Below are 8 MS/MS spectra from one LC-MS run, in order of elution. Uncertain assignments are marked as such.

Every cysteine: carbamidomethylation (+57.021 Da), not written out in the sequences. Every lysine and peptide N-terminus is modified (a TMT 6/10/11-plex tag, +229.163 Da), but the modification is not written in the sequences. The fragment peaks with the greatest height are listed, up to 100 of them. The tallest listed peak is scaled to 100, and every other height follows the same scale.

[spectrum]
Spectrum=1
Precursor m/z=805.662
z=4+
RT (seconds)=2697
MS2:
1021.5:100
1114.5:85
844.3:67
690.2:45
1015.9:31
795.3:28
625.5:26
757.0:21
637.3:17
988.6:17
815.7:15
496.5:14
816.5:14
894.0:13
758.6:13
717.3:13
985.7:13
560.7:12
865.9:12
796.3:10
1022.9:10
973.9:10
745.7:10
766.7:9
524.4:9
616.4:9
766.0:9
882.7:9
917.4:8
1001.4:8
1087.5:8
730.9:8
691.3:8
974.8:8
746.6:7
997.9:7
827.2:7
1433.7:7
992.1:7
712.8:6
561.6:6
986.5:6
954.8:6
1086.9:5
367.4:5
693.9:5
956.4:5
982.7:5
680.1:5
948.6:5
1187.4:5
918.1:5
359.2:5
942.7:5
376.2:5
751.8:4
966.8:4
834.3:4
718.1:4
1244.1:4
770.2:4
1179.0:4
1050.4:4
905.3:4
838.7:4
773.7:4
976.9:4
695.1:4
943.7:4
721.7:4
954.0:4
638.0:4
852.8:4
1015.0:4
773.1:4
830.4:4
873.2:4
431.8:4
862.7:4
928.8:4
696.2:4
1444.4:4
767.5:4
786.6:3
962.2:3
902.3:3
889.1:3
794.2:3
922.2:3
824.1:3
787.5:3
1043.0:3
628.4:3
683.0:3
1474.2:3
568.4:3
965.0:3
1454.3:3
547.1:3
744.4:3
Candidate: ESEDKPEIEDVGS(-h2o)DEEEEKK
Estimated probability: 0.85
Could also be: none in contention
Modifications: dehydration on S13
Calculated monoisotopic mass: 3218.6490 Da
Organism: Homo sapiens
Neutral mass: 3218.619 Da
Order not shown by the fragments: S2-E3, P6-E7, S13-D14
Peak labels: 359.2 b1 | 376.2 y1 | 496.5 y4 2+ | 524.4 b5 2+ | 560.7 y5 2+ | 625.5 y6 2+ | 637.3 b7 2+ | 690.2 b4 | 691.3 b4 isotope | 717.3 y8 2+ | 758.6 b9 2+ | 795.3 y10 2+ | 815.7 b10 2+ | 844.3 y16 3+ | 862.7 y3 | 865.9 b11 2+ | 882.7 y17 3+ | 894.0 b12 2+ | 917.4 y12 2+ | 973.9 y13 2+ | 985.7 b14 2+ | 1244.1 b18 2+ | 1433.7 y8

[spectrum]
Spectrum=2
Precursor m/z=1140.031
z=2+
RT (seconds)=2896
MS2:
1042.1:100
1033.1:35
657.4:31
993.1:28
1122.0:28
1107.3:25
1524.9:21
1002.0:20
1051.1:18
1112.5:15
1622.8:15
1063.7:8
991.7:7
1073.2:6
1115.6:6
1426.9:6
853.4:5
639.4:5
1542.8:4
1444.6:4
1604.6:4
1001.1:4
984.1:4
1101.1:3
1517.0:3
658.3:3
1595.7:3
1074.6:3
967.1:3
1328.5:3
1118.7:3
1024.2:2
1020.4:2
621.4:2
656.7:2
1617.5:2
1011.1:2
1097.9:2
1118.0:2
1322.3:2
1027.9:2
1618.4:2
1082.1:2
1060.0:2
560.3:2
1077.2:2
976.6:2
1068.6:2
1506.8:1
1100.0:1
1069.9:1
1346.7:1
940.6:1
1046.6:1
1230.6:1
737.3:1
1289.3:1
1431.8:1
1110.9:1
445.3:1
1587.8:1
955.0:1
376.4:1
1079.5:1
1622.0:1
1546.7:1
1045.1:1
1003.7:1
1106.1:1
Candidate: SQS(ph)RS(ph)NS(ph)PLPVPPSK
Estimated probability: 0.45
Could also be: S(ph)QS(ph)RSNS(ph)PLPVPPSK (confidence 0.30); S(ph)QSRS(ph)NS(ph)PLPVPPSK (confidence 0.10); S(ph)QS(ph)RS(ph)NSPLPVPPSK (confidence 0.05)
The doubt is over which residue is modified.
Organism: Homo sapiens
Neutral mass: 2278.047 Da
Peak labels under the best match: 639.4 y4-H2O | 657.4 y4 | 658.3 y4 isotope | 853.4 y6 | 1063.7 y8 | 1328.5 b9-H3PO4 | 1524.9 b11-H3PO4 | 1604.6 b11-H2O | 1622.8 b11

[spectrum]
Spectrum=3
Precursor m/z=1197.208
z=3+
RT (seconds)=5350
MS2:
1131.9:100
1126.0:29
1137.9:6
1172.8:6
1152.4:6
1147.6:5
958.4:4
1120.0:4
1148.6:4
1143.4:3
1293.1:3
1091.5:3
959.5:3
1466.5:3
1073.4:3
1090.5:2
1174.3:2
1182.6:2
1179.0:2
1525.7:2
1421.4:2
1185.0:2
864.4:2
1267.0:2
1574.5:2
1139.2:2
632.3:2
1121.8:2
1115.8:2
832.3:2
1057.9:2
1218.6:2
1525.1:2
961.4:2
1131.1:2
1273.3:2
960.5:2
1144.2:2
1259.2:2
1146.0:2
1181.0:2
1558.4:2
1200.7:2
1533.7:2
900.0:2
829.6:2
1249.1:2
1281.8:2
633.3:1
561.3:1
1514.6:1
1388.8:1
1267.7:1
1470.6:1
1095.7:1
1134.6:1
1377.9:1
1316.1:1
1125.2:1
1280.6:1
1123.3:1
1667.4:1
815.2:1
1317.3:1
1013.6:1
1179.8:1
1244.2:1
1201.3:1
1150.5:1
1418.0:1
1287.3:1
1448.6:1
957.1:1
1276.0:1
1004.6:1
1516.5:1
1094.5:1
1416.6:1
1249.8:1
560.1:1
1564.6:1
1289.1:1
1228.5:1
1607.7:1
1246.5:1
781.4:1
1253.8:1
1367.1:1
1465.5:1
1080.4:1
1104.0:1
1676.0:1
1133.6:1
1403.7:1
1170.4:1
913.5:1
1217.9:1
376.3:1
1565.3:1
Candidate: DSQGLLDS(ph)S(ph)LMASGTASRSEDEESLAGQK via the M+2 peak
Estimated probability: 0.15
Could also be: DSQGLLDSSLMAS(ph)GTASRS(ph)EDEESLAGQK via the M+2 peak (confidence 0.10); DSQGLLDSSLMASGTAS(ph)RS(ph)EDEESLAGQK via the M+2 peak (confidence 0.10); DSQ(deam)GLLDSSLMASGTAS(ph)RS(ph)EDEESLAGQK via the M+1 peak (confidence 0.05)
Neutral mass: 3588.602 Da (M+2 peak)
Peak labels under the best match: 958.4 b7 | 959.5 b7 isotope | 1073.4 y8-NH3 | 1090.5 y8 | 1143.4 b20-H3PO4 2+

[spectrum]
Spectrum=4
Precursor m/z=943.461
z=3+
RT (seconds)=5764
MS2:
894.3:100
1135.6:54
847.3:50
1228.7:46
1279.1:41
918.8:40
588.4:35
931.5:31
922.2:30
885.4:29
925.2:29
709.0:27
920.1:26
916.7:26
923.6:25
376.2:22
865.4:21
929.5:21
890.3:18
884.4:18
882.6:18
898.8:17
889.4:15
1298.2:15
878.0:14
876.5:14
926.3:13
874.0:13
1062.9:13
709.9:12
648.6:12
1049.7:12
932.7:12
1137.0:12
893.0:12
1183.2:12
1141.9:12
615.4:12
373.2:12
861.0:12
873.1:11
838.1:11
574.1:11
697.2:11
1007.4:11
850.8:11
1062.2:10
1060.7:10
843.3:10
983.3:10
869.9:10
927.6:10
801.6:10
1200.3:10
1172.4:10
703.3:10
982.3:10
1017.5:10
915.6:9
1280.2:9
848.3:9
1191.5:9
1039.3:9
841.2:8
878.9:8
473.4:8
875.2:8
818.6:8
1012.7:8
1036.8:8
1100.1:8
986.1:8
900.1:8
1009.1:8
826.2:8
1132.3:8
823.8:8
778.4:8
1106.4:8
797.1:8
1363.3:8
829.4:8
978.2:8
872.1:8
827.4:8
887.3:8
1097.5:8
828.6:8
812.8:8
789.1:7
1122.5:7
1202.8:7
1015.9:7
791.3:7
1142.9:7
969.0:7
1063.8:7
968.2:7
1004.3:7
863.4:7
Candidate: ALLS(ph)TPN(deam)GAPEGTTTEISYEITPR
Estimated probability: 0.75
Could also be: none in contention
Neutral mass: 2827.361 Da
Peak labels: 373.2 y3 | 615.4 y5 | 778.4 y6 | 812.8 b15-H3PO4 2+ | 847.3 y15 2+ | 865.4 y7 | 969.0 y18 2+ | 1007.4 b7 | 1135.6 b9 | 1172.4 b20 2+ | 1228.7 b21 2+ | 1279.1 b22 2+

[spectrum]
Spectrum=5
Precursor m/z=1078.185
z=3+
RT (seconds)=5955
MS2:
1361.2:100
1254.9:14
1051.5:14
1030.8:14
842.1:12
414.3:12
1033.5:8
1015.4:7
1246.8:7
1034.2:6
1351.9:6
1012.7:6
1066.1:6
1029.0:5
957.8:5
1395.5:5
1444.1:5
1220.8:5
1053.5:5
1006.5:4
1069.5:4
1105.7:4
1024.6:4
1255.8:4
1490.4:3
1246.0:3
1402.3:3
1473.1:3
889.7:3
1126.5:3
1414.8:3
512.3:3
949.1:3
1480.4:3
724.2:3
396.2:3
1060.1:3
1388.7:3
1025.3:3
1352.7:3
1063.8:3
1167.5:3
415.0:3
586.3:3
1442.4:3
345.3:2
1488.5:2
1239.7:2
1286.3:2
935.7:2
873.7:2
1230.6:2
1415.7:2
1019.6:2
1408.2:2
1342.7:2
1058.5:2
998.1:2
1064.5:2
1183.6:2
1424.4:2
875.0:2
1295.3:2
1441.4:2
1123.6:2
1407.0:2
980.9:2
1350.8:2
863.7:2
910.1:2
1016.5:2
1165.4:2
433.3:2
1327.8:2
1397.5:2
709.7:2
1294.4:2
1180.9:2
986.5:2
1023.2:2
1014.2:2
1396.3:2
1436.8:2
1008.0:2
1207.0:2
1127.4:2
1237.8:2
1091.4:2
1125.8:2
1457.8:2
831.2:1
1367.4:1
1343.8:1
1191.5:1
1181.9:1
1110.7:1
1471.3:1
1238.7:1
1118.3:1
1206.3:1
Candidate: TT(ph)PDQELAPASEPVWERPWSVEEIR via the M+1 peak
Estimated probability: 0.85
Could also be: T(ph)TPDQELAPASEPVWERPWSVEEIR via the M+1 peak (confidence 0.05)
The doubt is over which residue is modified.
Modifications: phosphorylation on T2
Calculated monoisotopic mass: 3230.5488 Da
Organism: Homo sapiens
Neutral mass: 3231.533 Da (M+1 peak)
Order not shown by the fragments: T1-T2, P3-D4, Q5-L7, P9-E12, P13-E16, R17-E22, E23-R25
Peak labels under the best match: 414.3 b2-H3PO4 | 512.3 b2 | 724.2 b4 | 842.1 y13 2+ | 1030.8 b16 2+ | 1034.2 y17 2+ | 1060.1 b17-H3PO4 2+ | 1069.5 y18 2+ | 1254.9 y21 2+ | 1402.3 y24-H3PO4 2+ | 1408.2 b22 2+ | 1480.4 b24-H3PO4 2+

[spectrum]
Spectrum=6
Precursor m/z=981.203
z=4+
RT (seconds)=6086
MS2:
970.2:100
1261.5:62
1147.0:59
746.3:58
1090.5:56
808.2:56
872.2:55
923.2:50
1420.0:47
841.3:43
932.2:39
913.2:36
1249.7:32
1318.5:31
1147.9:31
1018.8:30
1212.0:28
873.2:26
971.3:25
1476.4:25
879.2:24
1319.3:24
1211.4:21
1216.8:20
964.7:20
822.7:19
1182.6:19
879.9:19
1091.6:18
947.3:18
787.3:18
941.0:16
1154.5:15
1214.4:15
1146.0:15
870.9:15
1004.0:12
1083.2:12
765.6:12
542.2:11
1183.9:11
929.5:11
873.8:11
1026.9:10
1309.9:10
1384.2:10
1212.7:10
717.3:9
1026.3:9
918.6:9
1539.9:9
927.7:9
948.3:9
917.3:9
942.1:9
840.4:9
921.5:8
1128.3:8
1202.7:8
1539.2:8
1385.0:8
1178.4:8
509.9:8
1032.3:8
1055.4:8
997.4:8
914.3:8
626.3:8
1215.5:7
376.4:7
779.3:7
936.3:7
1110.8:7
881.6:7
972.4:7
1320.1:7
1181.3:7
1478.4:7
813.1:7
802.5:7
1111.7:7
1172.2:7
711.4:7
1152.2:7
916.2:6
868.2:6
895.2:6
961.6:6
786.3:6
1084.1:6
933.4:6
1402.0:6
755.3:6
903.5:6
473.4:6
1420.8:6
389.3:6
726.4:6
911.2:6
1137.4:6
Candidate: EMQVTEAPVTQEAVN(deam)GHGALEVDMALGS(ph)PEMDVR via the M+1 peak
Estimated probability: 0.80
Could also be: EMQVTEAPVTQ(deam)EAVNGHGALEVDMALGS(ph)PEMDVR via the M+1 peak (confidence 0.10)
Organism: Homo sapiens
Neutral mass: 3920.783 Da (M+1 peak)
Peak labels under the best match: 389.3 y3 | 542.2 y9 2+ | 717.3 b4 | 746.3 y6 | 872.2 y8-H3PO4 or b14 2+ | 895.2 y7-H2O | 913.2 y7 | 914.3 y7 isotope | 929.5 b6-H2O or b15 2+ | 947.3 b6 | 948.3 b6 isotope | 970.2 y8 | 971.3 y8 isotope | 1004.0 y18 2+ | 1026.9 b17 2+ | 1032.3 y19 2+ | 1083.2 y9 | 1084.1 y9 isotope | 1137.4 y10-NH3 | 1147.0 b20 2+ | 1154.5 y10 | 1202.7 b21-H2O 2+ | 1212.0 b21 2+ | 1214.4 b9 | 1215.5 b9 isotope | 1261.5 b22 2+ | 1318.5 b23 2+ | 1384.2 b24 2+ | 1420.0 b25 2+ | 1476.4 b26 2+ | 1539.2 b28-H3PO4 2+

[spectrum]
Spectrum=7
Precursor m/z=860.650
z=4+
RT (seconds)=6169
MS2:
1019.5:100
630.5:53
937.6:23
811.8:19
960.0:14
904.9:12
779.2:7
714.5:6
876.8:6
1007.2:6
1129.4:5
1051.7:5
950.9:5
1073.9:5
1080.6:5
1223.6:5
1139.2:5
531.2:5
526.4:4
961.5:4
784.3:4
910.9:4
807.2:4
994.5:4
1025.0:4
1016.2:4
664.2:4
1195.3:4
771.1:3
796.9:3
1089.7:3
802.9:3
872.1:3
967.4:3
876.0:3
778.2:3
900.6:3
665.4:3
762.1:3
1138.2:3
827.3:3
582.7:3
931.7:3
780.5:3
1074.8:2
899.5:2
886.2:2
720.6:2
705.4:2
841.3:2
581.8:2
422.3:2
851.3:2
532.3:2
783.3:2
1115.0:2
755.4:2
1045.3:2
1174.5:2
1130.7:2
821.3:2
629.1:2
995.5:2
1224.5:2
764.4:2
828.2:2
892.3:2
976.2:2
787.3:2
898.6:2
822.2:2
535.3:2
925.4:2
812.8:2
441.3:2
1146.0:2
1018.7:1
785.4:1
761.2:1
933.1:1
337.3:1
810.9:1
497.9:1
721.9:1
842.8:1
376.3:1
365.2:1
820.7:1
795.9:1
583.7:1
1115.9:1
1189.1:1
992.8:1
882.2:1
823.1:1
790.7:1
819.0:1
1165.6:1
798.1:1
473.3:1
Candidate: ETAVPGPLGIEDIS(ph)PNLS(ph)PDDKS(ph)FSR
Estimated probability: 0.45
Could also be: ETAVPGPLGIEDIS(ph)PNLS(ph)PDDKSFS(ph)R (confidence 0.45)
The doubt is over which residue is modified.
Organism: Homo sapiens
Neutral mass: 3438.571 Da
Peak labels under the best match: 531.2 b3 | 532.3 b3 isotope | 630.5 b4 | 784.3 b6 | 785.4 b6 isotope | 904.9 y22-H3PO4 3+ or y21 3+ | 910.9 y13-H3PO4 2+ | 937.6 y22 3+ | 960.0 y13 2+ | 967.4 y14-H3PO4 2+ | 994.5 b8 | 995.5 b8 isotope | 1025.0 y15-H3PO4 2+ | 1073.9 y15 2+ | 1174.5 y18-H3PO4 2+ | 1223.6 y18 2+

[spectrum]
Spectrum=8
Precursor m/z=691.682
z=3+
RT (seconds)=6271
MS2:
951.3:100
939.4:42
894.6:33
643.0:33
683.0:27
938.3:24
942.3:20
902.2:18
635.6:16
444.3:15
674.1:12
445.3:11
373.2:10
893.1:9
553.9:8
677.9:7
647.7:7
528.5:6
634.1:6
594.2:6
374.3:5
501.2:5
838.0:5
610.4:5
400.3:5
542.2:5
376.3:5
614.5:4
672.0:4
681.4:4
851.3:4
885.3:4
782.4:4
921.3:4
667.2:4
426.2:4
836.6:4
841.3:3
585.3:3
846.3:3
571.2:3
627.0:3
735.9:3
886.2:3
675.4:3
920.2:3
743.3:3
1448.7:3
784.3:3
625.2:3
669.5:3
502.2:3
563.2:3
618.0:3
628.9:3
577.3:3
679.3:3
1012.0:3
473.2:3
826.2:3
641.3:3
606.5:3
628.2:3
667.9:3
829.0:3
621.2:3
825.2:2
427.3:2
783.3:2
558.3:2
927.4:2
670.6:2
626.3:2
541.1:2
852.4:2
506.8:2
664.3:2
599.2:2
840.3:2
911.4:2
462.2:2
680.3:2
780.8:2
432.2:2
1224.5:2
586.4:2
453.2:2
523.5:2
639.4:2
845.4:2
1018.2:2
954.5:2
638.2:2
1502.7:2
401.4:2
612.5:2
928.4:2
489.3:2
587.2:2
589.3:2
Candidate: GIPLATGDTS(ph)PEPELLPG
Estimated probability: 0.80
Could also be: GIPLATGDT(ph)SPEPELLPG (confidence 0.10)
The doubt is over which residue is modified.
Organism: Homo sapiens
Neutral mass: 2072.024 Da
Peak labels under the best match: 400.3 b2 | 610.4 b4 | 625.2 y6 | 681.4 b5 | 851.3 y8 | 852.4 y8 isotope | 894.6 b15 2+ | 902.2 b16-H3PO4 2+ | 942.3 b16-H2O 2+ | 951.3 b16 2+ | 1448.7 b12

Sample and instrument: Sample from Homo sapiens. Experimental condition: strain: HEK293T; material: cells; extract: phosphopeptide enrichment (Fe-NTA); fraction: 4. Proteolytic enzyme: trypsin. Recorded with CID fragmentation (instrument: Orbitrap Fusion Lumos). The fragment scans are low resolution (about ±0.5 m/z).